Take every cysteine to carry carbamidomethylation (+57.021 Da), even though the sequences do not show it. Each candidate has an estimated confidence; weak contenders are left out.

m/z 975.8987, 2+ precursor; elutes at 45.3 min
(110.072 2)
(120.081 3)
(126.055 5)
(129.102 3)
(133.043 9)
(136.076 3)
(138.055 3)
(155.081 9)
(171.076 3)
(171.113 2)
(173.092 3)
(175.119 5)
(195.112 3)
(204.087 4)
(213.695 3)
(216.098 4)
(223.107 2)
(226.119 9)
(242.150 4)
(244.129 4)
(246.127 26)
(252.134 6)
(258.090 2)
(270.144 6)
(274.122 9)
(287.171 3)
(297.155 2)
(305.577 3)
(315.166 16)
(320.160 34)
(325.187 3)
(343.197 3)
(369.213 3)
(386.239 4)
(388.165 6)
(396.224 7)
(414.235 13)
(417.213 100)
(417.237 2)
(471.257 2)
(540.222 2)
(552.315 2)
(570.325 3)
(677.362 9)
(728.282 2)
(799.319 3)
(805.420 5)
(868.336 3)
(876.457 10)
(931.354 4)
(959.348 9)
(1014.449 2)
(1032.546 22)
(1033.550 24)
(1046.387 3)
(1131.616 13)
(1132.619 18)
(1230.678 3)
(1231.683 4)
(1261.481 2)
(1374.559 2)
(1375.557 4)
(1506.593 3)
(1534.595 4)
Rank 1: CINTSPGFHCEACPPGF
Match probability: 0.99
Formula: C83H119N23O26S3; Theoretical neutral mass: 1949.7859 Da; Matched intensity: 47%; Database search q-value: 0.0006; Measured neutral mass: 1949.783 Da; Residues whose order the peaks leave open: C1-I2, T4-S5, P6-H9, C10-A12, G16-F17
Peak labels: y2+ at 223.11 | y3+ at 320.16 | y4+ at 417.21 | y12+ at 1375.56 | b2+ at 274.12 | b3+ at 388.17 | b9+ at 1014.45 | b12+ at 1374.56 | b13+ at 1534.60 | a1+ at 133.04 | a2+ at 246.13 | a13+ at 1506.59 | PG internal at 155.08 | PP internal at 195.11 | NT internal at 216.10 | PPG internal at 252.13 | CP internal at 258.09 | PGFHCE internal at 728.28 | H immonium at 110.07 | F immonium at 120.08

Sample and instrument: In terms of species, the sample is from Mus musculus. The sample: treatment: pulsed SILAC heavy lysine diet. Digestion protease: trypsin. Fragmentation: HCD.